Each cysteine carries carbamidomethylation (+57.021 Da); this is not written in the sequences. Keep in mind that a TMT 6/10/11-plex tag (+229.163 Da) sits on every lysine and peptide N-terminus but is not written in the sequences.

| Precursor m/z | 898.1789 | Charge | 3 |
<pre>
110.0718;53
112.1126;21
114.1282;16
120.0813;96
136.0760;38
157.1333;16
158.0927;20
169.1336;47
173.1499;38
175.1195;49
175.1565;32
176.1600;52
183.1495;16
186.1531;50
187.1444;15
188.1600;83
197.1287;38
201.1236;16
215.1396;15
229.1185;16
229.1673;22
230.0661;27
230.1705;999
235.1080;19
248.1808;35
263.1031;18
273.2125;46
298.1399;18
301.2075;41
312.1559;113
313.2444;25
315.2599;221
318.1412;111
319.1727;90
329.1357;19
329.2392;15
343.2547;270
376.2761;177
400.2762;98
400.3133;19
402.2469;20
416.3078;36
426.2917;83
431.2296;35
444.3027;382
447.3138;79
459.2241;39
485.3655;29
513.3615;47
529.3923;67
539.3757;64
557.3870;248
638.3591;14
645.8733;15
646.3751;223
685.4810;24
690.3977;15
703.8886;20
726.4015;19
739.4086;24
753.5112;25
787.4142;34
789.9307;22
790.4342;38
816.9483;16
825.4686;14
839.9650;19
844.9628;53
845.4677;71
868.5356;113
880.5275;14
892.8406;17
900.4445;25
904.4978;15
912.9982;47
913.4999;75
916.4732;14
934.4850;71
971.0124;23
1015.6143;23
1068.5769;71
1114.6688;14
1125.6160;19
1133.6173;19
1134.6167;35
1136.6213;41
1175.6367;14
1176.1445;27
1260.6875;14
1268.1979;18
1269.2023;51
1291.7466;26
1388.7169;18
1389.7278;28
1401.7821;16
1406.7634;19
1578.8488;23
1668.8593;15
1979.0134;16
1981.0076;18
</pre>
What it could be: {"ITLPVDFVTADKFD(-h2o)ENAK": "fairly high, 90%"}
Chemical formula: C116[13C]12H201N24[15N]3O35; Intensity explained: 69%; Bond coverage: 15 of 17; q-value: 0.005; Protein match: Phosphoglycerate kinase 1 (Pgk1, P09411); Position in protein: 280-297; Organism: Mus musculus; Neutral mass: 2691.515 Da; Order not fixed by the main ion series: P4-V5, E15-N16
Labelled peaks: 376.28 y1 | 447.31 y2 | 690.40 y4 | 787.41 y5 | 934.49 y6 | 1291.75 y7 | 646.38 y7^2+ | 1406.76 y8 | 703.89 y8^2+ | 739.41 y9^2+ | 1578.85 y10 | 789.93 y10^2+ | 913.00 y12^2+ | 1068.58 y15^2+ | 1175.64 y17^2+ | 343.25 b1 | 444.30 b2 | 557.39 b3 | 753.51 b5 | 868.54 b6 | 1015.61 b7 | 1114.67 b8 | 1401.78 b11 | 916.47 y6-H2O | 1389.73 y8-NH3 | 426.29 b2-H2O | 539.38 b3-H2O | 315.26 a1 | 416.31 a2 | 529.39 a3 | 169.13 PV-CO internal | 187.14 TL-CO internal | 197.13 PV internal | 201.12 VT internal | 215.14 TL internal | 235.11 DF-CO internal | 263.10 DF internal | 312.16 PVD internal | 459.22 PVDF internal | 120.08 Imm-F | 230.17 intact tag | 790.43 y10^2+ M+1 | 913.50 y12^2+ M+1 | 1176.14 y17^2+ M+1

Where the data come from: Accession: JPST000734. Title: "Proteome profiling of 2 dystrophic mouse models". The sample was obtained from Mus musculus. The sample: strain: C57BL/6 background; material: tibialis anterior muscle; health: mixed: healthy and Duchenne muscular dystrophy models; time: 16 weeks of age; multiplexed genotypes: wild type, mdx, mdx52 (3 mice each); fraction: IEF fraction 34. The digesting enzyme was trypsin. Instrument and fragmentation method: Q Exactive, HCD.